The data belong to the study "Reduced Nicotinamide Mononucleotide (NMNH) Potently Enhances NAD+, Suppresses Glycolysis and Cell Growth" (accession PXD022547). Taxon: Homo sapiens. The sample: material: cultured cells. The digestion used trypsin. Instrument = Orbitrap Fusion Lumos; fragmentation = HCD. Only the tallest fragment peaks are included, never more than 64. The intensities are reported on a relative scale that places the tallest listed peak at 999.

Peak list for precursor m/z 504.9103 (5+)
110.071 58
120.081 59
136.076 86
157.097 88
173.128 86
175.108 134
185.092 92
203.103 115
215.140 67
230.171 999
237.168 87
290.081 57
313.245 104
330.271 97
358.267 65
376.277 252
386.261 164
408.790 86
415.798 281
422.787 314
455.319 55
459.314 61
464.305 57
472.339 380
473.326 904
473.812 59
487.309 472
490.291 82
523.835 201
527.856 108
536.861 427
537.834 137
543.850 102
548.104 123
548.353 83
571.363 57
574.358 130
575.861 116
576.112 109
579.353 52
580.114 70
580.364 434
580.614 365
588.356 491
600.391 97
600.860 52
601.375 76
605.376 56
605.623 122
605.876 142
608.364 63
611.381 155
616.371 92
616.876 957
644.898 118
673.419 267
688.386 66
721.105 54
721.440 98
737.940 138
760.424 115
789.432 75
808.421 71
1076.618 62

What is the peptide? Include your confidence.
{"TTEK[TMT6plex]K[TMT6plex]ELC[Carbamidomethyl]ELK[TMT6plex]PK[TMT6plex]": 0.99}

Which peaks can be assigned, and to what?
| m/z | ion |
|---|---|
| 376.277 | y1 |
| 473.326 | y2 |
| 237.168 | y2^2 |
| 415.798 | y3^2 |
| 472.339 | y4^2 |
| 536.861 | y5^2 |
| 616.876 | y6^2 |
| 673.419 | y7^2 |
| 737.940 | y8^2 |
| 611.381 | y9^3 |
| 203.103 | b2 |
| 523.835 | b5^2 |
| 588.356 | b6^2 |
| 644.898 | b7^2 |
| 789.432 | b9^2 |
| 358.267 | y1-18 |
| 455.319 | y2-18 |
| 527.856 | y5-18^2 |
| 608.364 | y6-17^2 |
| 185.092 | b2-18 |
| 579.353 | b6-18^2 |
| 175.108 | a2 |
| 290.081 | C[Carbamidomethyl]E internal |
| 459.314 | EK[TMT6plex]-28 internal |
| 487.309 | EK[TMT6plex] internal |
| 600.391 | K[TMT6plex]EL internal |
| 760.424 | K[TMT6plex]ELC[Carbamidomethyl] internal |
| 230.171 | cleaved tag |